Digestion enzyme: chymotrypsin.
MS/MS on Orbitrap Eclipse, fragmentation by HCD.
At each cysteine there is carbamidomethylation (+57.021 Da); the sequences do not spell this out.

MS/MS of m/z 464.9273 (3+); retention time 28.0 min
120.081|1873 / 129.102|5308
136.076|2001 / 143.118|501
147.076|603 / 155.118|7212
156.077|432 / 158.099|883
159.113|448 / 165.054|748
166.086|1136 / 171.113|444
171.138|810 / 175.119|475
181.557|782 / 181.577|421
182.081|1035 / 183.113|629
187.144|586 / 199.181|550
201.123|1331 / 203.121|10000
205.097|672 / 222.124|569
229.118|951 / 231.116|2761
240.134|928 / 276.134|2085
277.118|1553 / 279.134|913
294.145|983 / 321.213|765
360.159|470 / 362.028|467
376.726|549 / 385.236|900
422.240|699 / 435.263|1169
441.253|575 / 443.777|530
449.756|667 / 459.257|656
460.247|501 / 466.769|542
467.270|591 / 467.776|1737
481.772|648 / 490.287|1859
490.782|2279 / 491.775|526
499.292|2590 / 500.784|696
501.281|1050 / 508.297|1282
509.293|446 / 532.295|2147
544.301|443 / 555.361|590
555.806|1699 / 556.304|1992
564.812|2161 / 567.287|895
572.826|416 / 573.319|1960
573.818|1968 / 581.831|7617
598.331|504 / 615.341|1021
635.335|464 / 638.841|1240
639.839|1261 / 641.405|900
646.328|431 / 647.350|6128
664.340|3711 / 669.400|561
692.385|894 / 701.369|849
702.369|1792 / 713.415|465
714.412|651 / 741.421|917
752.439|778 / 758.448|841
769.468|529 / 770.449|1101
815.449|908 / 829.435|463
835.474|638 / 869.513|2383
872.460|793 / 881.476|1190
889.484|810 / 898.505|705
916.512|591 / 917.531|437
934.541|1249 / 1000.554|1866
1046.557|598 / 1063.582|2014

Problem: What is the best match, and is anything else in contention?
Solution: VMVEVRKEKQF
Estimated confidence: 99%
Runners-up: none in contention

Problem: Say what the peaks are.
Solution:
mz,ion
120.081,imm(F)
166.086,y1+
203.121,a2+
231.116,b2+
276.134,y2-H2O+
277.118,y2-NH3+
294.145,y2+
360.159,int MVE
422.240,y3+
459.257,precursor-NH3+++
467.776,y7++
532.295,y8++
572.826,y9-H2O++
573.319,y9-NH3++
573.818,y9-NH3++ isotope
581.831,y9++
638.841,y10-NH3++
647.350,y10++
835.474,y6+
917.531,y7-NH3+
934.541,y7+
1046.557,y8-NH3+
1063.582,y8+

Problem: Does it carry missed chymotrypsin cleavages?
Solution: Missed sites: 0.

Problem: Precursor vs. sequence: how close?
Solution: +0.4 ppm, based on a calculated m/z of 464.9271.

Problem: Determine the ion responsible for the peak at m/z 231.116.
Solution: m/z: 231.116 | Ion: b2+ | Description: the first 2 residues (VM), charge 1+

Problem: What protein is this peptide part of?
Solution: Staphylococcal nuclease domain-containing protein 1 (SND1, Q7KZF4), residues 861 to 871.